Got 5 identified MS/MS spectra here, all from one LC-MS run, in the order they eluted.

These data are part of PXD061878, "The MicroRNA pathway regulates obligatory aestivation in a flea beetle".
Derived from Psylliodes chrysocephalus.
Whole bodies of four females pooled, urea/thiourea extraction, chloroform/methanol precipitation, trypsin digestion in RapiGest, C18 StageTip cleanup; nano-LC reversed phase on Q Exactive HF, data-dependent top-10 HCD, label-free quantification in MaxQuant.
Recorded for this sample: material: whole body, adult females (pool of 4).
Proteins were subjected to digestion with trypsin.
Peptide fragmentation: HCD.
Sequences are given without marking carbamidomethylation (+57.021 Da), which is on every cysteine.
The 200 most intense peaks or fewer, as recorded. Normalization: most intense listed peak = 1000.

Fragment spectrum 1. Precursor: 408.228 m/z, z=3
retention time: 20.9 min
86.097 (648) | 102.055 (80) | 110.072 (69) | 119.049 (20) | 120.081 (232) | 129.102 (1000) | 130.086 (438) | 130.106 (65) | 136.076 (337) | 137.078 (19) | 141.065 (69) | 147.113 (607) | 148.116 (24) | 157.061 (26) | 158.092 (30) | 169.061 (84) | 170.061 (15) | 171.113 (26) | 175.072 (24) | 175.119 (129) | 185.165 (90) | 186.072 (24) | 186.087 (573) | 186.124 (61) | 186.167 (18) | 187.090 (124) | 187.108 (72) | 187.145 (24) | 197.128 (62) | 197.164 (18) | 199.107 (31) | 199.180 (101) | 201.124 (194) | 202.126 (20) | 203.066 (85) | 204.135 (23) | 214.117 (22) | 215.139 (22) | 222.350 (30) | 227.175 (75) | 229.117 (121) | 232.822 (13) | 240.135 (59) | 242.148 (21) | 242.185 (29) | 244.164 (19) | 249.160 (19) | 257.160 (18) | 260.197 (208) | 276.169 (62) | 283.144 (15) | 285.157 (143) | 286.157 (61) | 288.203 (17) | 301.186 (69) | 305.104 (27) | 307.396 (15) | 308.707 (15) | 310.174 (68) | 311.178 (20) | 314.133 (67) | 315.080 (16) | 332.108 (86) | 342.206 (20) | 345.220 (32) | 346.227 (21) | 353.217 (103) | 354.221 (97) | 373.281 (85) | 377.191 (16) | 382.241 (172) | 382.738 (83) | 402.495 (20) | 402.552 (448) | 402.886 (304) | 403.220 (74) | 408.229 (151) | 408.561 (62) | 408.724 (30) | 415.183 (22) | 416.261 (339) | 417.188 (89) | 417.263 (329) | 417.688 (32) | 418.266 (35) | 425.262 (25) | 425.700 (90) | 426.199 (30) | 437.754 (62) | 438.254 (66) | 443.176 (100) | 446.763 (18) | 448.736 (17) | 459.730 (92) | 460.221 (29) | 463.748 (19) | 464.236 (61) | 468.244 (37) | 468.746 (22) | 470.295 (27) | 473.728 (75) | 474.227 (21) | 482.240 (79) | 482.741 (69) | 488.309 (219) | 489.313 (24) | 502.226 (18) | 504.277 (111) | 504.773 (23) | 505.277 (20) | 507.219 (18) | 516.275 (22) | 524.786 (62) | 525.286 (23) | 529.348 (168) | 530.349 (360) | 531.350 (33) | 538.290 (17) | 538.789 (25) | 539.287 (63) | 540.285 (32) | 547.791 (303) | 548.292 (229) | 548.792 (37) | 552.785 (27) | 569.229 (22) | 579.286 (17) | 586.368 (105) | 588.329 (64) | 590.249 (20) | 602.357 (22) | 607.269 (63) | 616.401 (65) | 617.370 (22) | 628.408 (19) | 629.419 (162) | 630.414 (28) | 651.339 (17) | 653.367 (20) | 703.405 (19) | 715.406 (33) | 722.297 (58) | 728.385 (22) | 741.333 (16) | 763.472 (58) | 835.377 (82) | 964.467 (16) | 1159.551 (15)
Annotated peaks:
m/z 147.113: y1 +K
m/z 260.197: y2 +I
m/z 373.281: y3 +I
m/z 187.145: y3(2+)
m/z 488.309: y4 +D
m/z 616.401: y5 +K
m/z 308.707: y5(2+)
m/z 763.472: y6 +F
m/z 382.241: y6(2+)
m/z 446.763: y7(2+) +E
m/z 504.277: y8(2+) +D
m/z 547.791: y9(2+) +S
m/z 607.269: b5
m/z 425.700: b7(2+) +KD
m/z 482.240: b8(2+) +I
m/z 538.789: b9(2+) +I
m/z 129.102: y1-H2O
m/z 130.086: y1-NH3
m/z 242.185: y2-H2O
m/z 470.295: y4-H2O
m/z 437.754: y7-H2O(2+)
m/z 438.254: y7-NH3(2+)
m/z 539.287: y9-NH3(2+)
m/z 199.107: b2-NH3
m/z 314.133: b3-NH3
m/z 443.176: b4-NH3
m/z 590.249: b5-NH3
m/z 417.188: b7-NH3(2+)
m/z 473.728: b8-NH3(2+)
m/z 402.552: prec-NH3(3+)
m/z 408.229: prec(3+)
m/z 175.072: internal SD-CO
m/z 199.180: internal II-CO
m/z 201.124: internal DI-CO
m/z 203.066: internal SD
m/z 227.175: internal II
m/z 229.117: internal DI
m/z 276.169: internal FK
m/z 332.108: internal SDE
m/z 342.206: internal DII
m/z 86.097: Imm-L/I
m/z 102.055: Imm-E
m/z 120.081: Imm-F
m/z 130.106: y1-H2O 13C
m/z 148.116: y1 13C
m/z 202.126: internal DI-CO 13C
m/z 402.886: prec-NH3(3+) 13C
m/z 403.220: prec-NH3(3+) 13C2
m/z 408.561: prec(3+) 13C
m/z 417.688: b7-NH3(2+) 13C
m/z 426.199: b7(2+) 13C
m/z 474.227: b8-NH3(2+) 13C
m/z 482.741: b8(2+) 13C
m/z 489.313: y4 13C
m/z 548.292: y9(2+) 13C
m/z 548.792: y9(2+) 13C2
Sequence: KSDEFKDIIK
Posterior probability: 99%
Competing matches: none
Modified residues: none | Explained intensity: 57% | Bonds covered: 9 of 9 | Measured neutral mass: 1221.662 Da

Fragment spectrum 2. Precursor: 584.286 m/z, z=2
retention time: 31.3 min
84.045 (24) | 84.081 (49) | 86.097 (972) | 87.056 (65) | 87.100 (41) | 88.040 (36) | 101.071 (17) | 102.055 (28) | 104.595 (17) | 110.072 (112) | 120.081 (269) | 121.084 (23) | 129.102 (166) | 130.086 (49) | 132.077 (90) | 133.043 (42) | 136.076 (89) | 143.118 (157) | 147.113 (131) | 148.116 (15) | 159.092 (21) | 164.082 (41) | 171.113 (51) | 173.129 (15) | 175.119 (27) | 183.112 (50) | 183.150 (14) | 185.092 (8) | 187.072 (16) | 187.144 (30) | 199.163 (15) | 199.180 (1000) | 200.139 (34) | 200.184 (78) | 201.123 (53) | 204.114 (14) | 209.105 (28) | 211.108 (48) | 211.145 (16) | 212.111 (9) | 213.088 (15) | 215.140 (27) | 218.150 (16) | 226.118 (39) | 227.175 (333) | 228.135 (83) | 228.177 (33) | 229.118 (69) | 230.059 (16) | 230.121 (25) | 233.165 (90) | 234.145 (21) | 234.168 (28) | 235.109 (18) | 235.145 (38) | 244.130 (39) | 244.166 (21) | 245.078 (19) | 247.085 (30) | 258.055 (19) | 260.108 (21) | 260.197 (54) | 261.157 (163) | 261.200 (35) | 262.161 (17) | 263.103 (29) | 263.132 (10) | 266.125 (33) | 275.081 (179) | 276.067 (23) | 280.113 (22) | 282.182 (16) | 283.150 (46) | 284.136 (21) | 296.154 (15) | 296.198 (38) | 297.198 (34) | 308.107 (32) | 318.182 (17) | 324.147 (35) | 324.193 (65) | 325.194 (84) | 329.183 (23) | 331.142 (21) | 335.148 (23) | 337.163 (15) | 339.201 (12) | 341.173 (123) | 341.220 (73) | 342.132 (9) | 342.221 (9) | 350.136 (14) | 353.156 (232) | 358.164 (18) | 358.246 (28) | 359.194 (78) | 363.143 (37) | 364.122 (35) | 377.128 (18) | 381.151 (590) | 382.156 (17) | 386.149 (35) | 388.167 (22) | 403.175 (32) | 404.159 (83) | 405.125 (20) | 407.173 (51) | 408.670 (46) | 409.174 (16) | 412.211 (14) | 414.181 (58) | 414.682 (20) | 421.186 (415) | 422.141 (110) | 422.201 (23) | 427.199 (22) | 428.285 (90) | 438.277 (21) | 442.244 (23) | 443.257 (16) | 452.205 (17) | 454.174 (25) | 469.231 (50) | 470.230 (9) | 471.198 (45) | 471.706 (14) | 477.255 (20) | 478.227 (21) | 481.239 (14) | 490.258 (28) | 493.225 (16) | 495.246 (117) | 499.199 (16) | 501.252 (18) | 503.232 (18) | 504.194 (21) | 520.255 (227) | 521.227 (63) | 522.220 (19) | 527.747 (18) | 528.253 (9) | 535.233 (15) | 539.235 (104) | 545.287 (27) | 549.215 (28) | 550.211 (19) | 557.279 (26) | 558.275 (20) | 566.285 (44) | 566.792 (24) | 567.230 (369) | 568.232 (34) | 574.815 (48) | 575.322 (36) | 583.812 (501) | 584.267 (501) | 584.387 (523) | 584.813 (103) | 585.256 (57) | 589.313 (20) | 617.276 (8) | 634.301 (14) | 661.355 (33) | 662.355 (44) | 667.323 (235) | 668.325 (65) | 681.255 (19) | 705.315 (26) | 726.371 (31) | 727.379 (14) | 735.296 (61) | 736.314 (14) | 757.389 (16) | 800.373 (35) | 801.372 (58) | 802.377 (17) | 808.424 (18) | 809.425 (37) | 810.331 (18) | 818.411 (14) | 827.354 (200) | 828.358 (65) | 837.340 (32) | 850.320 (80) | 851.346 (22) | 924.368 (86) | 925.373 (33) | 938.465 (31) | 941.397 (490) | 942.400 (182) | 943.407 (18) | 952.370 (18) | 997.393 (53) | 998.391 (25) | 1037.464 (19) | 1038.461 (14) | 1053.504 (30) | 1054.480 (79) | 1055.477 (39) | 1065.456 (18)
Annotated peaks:
m/z 147.113: y1 +K
m/z 261.157: y2 +N
m/z 421.186: y3 +C
m/z 520.255: y4 +V
m/z 667.323: y5 +F
m/z 827.354: y6 +C
m/z 414.181: y6(2+)
m/z 941.397: y7 +N
m/z 471.198: y7(2+)
m/z 1054.480: y8 +L
m/z 527.747: y8(2+)
m/z 227.175: b2 +LL
m/z 341.220: b3 +N
m/z 501.252: b4 +C
m/z 129.102: y1-H2O
m/z 130.086: y1-NH3
m/z 244.130: y2-NH3
m/z 403.175: y3-H2O
m/z 404.159: y3-NH3
m/z 503.232: y4-NH3
m/z 810.331: y6-NH3
m/z 924.368: y7-NH3
m/z 1037.464: y8-NH3
m/z 324.193: b3-NH3
m/z 199.180: a2
m/z 200.139: internal LN-CO
m/z 228.135: internal LN
m/z 247.085: internal NC-CO
m/z 260.108: internal VC
m/z 275.081: internal NC
m/z 280.113: internal CF-CO
m/z 308.107: internal CF
m/z 388.167: internal LNC
m/z 407.173: internal CFV
m/z 535.233: internal LNCF
m/z 84.081: Imm-K-NH3
m/z 86.097: Imm-L/I
m/z 87.056: Imm-N
m/z 120.081: Imm-F
m/z 133.043: Imm-C(cam)
m/z 87.100: Imm-L/I 13C
m/z 121.084: Imm-F 13C
m/z 148.116: y1 13C
m/z 200.184: a2 13C
m/z 228.177: b2 13C
m/z 262.161: y2 13C
m/z 342.221: b3 13C
m/z 414.682: y6(2+) 13C
m/z 528.253: y8(2+) 13C
m/z 668.325: y5 13C
m/z 828.358: y6 13C
m/z 925.373: y7-NH3 13C
m/z 942.400: y7 13C
m/z 943.407: y7 13C2
m/z 1038.461: y8-NH3 13C
m/z 1055.477: y8 13C
Sequence: LLNCFVCNK
Posterior probability: 99%
Competing matches: none
Modified residues: only the fixed ones | Explained intensity: 47% | Bonds covered: 8 of 8 | Measured neutral mass: 1166.557 Da

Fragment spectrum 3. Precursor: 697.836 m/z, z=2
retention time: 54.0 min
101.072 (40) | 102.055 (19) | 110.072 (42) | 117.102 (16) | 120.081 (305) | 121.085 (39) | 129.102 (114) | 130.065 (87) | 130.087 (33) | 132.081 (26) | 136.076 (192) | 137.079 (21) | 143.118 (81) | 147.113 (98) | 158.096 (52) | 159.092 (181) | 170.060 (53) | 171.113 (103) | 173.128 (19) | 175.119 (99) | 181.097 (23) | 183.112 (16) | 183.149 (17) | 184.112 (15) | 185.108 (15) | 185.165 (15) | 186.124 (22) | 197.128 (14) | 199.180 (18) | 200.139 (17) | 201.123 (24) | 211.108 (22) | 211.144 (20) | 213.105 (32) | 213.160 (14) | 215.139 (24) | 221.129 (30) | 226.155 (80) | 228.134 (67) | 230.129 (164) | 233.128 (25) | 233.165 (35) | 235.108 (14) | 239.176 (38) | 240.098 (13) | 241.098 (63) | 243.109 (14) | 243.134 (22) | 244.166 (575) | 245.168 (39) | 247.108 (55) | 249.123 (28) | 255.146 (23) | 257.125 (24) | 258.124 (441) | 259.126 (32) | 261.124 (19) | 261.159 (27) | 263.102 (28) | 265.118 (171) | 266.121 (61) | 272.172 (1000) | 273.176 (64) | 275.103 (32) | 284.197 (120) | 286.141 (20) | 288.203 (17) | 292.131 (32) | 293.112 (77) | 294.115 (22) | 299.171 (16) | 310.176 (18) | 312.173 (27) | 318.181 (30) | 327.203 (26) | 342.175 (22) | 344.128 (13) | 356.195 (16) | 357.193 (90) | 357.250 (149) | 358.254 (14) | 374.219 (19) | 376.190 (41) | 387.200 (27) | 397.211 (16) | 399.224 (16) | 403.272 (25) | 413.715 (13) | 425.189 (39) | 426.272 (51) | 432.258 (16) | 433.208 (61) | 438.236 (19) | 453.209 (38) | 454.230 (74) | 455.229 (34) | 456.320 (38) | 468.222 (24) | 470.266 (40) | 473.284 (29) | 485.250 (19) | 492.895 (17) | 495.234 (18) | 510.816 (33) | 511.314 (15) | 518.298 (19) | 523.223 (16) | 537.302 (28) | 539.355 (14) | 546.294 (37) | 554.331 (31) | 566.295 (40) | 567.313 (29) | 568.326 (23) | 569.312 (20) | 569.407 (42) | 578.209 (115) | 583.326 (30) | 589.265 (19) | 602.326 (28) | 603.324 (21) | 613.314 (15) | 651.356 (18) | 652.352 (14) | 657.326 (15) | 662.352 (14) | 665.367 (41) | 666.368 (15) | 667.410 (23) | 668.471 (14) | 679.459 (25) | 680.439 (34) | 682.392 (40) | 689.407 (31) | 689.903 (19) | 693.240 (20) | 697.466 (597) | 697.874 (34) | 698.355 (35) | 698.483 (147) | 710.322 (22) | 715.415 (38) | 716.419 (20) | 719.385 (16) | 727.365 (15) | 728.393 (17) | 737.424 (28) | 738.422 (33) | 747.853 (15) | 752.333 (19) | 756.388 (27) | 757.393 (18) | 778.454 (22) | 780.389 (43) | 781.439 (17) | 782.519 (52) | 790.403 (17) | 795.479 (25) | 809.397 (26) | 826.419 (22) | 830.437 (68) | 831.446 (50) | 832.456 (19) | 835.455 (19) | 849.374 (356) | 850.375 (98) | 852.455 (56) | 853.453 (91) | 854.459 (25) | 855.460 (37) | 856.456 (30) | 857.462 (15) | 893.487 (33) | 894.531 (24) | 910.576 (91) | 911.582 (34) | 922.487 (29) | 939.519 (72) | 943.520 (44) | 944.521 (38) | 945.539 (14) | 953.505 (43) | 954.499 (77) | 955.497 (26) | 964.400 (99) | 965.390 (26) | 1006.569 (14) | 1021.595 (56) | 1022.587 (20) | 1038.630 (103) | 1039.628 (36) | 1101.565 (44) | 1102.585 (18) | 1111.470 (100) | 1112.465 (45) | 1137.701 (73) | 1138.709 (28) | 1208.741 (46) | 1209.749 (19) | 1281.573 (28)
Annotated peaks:
m/z 175.119: y1 +R
m/z 272.172: y2 +P
m/z 387.200: y3 +D
m/z 849.374: y7
m/z 425.189: y7(2+)
m/z 964.400: y8 +D
m/z 1111.470: y9 +F
m/z 1281.573: y11 +GI
m/z 171.113: b2 +IG
m/z 284.197: b3 +I
m/z 546.294: b5 +FD
m/z 255.146: y2-NH3
m/z 143.118: a2
m/z 518.298: a5
m/z 318.181: internal GIF
m/z 376.190: internal IFD
m/z 433.208: internal GIFD
m/z 578.209: internal PYSDD
m/z 120.081: Imm-F
m/z 136.076: Imm-Y
m/z 121.085: Imm-F 13C
m/z 137.079: Imm-Y 13C
m/z 273.176: y2 13C
m/z 850.375: y7 13C
m/z 1112.465: y9 13C
Sequence: IGIFDPYSDDPR
Posterior probability: 99%
Competing matches: none
Modified residues: none | Explained intensity: 29% | Bonds covered: 8 of 11 | Measured neutral mass: 1393.657 Da
Likely co-fragmented peptide: WAVQQNVLVIPK/2 at m/z 697.91, with y1 147.113, y2 244.166, b2 258.124, b3 357.193, y3 357.250, y4 456.320, b4 485.250, b5 613.314, y6 668.471, y7 782.519, b7 826.419, y8 910.576, y9 1038.630, y10 1137.701, y11 1208.741

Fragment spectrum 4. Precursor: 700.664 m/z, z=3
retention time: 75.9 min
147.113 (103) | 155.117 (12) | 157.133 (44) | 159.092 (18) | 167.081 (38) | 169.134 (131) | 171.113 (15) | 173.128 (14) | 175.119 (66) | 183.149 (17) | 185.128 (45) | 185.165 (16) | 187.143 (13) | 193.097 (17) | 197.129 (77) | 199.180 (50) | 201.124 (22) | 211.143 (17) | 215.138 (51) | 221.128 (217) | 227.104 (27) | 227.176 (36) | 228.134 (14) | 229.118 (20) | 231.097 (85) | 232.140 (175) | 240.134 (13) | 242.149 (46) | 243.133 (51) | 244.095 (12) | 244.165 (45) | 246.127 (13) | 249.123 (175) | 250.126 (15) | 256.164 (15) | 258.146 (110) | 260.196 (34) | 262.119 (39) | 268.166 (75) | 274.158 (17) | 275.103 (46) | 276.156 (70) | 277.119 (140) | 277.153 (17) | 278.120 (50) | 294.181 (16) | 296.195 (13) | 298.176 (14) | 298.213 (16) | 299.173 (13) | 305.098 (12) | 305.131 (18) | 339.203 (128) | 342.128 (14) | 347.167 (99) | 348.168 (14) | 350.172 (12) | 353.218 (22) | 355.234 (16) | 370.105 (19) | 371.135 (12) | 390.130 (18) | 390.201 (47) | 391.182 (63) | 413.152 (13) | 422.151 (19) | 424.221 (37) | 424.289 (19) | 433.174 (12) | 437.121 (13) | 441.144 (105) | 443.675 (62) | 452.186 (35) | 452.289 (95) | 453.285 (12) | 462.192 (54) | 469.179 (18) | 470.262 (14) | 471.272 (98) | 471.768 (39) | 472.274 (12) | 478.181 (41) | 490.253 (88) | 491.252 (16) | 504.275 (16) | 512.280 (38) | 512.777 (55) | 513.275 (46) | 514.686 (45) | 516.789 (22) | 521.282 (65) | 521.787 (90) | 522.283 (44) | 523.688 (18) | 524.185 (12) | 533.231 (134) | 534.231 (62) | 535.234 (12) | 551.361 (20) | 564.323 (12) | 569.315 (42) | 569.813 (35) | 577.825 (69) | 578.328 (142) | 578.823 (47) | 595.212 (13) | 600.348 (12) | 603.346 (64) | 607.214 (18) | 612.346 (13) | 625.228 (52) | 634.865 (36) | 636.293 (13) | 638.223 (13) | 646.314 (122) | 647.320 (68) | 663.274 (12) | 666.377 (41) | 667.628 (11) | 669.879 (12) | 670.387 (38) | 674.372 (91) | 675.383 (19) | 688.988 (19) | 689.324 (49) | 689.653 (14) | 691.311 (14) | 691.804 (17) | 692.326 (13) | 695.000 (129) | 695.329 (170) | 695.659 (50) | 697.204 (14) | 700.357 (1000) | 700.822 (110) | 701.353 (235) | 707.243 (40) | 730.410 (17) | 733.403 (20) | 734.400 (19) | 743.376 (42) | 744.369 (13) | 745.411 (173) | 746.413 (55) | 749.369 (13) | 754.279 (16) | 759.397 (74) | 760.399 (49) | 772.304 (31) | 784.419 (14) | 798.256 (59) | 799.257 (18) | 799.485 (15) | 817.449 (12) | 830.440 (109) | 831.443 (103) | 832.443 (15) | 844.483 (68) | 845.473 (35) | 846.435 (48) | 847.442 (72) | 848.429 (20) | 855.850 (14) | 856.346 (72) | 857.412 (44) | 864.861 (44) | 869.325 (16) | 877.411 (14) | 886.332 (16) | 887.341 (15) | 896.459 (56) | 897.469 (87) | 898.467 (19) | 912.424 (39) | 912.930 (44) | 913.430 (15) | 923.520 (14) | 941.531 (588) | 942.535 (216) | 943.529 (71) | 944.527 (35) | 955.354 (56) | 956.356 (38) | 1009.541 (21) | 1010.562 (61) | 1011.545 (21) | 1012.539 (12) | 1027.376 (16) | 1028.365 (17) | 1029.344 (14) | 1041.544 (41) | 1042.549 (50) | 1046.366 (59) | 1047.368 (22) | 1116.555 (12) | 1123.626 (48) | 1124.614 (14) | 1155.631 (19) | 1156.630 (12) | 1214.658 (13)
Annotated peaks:
m/z 147.113: y1 +K
m/z 276.156: y2 +E
m/z 391.182: y3 +D
m/z 490.253: y4 +V
m/z 603.346: y5 +I
m/z 674.372: y6 +A
m/z 745.411: y7 +A
m/z 844.483: y8 +V
m/z 941.531: y9 +P
m/z 471.272: y9(2+)
m/z 1214.658: y11 +CL
m/z 249.123: b2 +TF
m/z 350.172: b3 +T
m/z 625.228: b5 +DC
m/z 772.304: b6 +F
m/z 886.332: b7 +N
m/z 1046.366: b8 +C
m/z 258.146: y2-H2O
m/z 923.520: y9-H2O
m/z 607.214: b5-H2O
m/z 754.279: b6-H2O
m/z 869.325: b7-NH3
m/z 1028.365: b8-H2O
m/z 1029.344: b8-NH3
m/z 221.128: a2
m/z 695.000: prec-NH3(3+)
m/z 242.149: internal VAA
m/z 256.164: internal AAI
m/z 268.166: internal PVA
m/z 339.203: internal PVAA
m/z 355.234: internal VAAI
m/z 422.151: internal CFN
m/z 452.289: internal PVAAI
m/z 524.185: internal FTDC
m/z 535.234: internal FNCL
m/z 250.126: b2 13C
m/z 695.329: prec-NH3(3+) 13C
m/z 695.659: prec-NH3(3+) 13C2
m/z 746.413: y7 13C
m/z 887.341: b7 13C
m/z 942.535: y9 13C
m/z 1047.368: b8 13C
Sequence: TFTDCFNCLPVAAIVDEK
Posterior probability: 99%
Competing matches: none
Modified residues: only the fixed ones | Explained intensity: 32% | Bonds covered: 15 of 17 | Measured neutral mass: 2098.970 Da

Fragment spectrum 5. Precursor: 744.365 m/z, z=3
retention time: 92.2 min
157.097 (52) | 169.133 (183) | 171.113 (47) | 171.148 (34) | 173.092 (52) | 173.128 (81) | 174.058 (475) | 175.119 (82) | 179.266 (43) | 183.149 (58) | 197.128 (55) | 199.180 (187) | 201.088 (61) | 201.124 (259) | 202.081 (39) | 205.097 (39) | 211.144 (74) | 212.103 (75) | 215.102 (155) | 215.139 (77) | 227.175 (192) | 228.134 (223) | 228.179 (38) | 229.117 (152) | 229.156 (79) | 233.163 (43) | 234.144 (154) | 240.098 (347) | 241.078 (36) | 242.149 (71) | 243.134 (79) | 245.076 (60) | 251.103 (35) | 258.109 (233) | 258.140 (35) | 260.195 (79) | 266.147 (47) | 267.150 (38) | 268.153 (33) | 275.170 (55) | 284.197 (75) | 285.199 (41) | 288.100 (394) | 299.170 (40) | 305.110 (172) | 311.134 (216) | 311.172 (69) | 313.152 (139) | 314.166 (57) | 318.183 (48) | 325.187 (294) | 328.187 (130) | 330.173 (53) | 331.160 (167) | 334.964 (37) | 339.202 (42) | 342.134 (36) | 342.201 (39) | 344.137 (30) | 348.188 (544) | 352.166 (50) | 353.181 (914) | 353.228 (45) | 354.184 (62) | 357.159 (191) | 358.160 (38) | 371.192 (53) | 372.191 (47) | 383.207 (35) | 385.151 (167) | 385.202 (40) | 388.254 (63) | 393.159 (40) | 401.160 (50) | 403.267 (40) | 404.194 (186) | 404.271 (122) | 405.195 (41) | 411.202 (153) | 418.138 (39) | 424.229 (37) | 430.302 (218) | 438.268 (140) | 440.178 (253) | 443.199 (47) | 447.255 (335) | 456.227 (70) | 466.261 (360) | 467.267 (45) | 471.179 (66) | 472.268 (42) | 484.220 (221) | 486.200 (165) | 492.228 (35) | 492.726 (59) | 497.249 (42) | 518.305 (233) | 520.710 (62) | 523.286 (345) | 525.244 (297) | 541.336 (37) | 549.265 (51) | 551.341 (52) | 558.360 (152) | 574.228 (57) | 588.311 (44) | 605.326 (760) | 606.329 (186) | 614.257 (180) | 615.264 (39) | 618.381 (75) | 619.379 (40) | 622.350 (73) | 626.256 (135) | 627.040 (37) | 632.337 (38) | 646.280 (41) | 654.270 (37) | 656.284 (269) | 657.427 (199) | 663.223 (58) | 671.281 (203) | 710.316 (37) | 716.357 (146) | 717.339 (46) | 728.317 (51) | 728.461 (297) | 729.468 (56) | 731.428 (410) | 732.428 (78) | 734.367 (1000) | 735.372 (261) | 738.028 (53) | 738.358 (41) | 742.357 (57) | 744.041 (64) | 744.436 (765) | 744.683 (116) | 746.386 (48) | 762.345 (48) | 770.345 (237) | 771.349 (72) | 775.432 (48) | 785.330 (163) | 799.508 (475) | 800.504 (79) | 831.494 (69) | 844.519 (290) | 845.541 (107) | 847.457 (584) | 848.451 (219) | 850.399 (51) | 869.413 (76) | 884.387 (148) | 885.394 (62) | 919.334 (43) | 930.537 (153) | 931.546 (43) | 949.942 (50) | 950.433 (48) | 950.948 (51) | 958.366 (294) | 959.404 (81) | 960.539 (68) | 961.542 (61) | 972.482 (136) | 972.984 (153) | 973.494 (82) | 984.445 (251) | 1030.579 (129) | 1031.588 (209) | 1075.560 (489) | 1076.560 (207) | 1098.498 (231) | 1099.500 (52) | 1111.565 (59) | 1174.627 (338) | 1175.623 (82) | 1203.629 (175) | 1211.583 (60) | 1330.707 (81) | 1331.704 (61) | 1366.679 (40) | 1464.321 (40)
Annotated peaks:
m/z 234.144: y2 +SK
m/z 348.188: y3 +N
m/z 447.255: y4 +V
m/z 605.326: y6 +SA
m/z 734.367: y7 +E
m/z 847.457: y8 +L
m/z 424.229: y8(2+)
m/z 960.539: y9 +L
m/z 1075.560: y10 +D
m/z 1174.627: y11 +V
m/z 1330.707: y13 +GV
m/z 972.482: y18(2+)
m/z 174.058: b1 +[+42.0106]-M
m/z 288.100: b2 +N
m/z 385.151: b3 +P
m/z 484.220: b4 +V
m/z 958.366: b8
m/z 330.173: y3-H2O
m/z 331.160: y3-NH3
m/z 716.357: y7-H2O
m/z 717.339: y7-NH3
m/z 357.159: a3
m/z 456.227: a4
m/z 311.172: internal NPV
m/z 328.187: internal VDL
m/z 342.201: internal DLL
m/z 371.192: internal GVVD
m/z 418.138: internal CEQ
m/z 486.200: internal PVCE
m/z 614.257: internal PVCEQ
m/z 671.281: internal PVCEQG
m/z 358.160: a3 13C
m/z 606.329: y6 13C
m/z 615.264: internal PVCEQ 13C
m/z 735.372: y7 13C
m/z 961.542: y9 13C
m/z 972.984: y18(2+) 13C
m/z 1076.560: y10 13C
m/z 1175.623: y11 13C
m/z 1331.704: y13 13C
Sequence: [+42.0106]-MNPVCEQGVVDLLESAVNSK
Posterior probability: 99%
Competing matches: none
Modified residues: acetylation on the N-terminus | Explained intensity: 35% | Bonds covered: 15 of 19 | Measured neutral mass: 2230.073 Da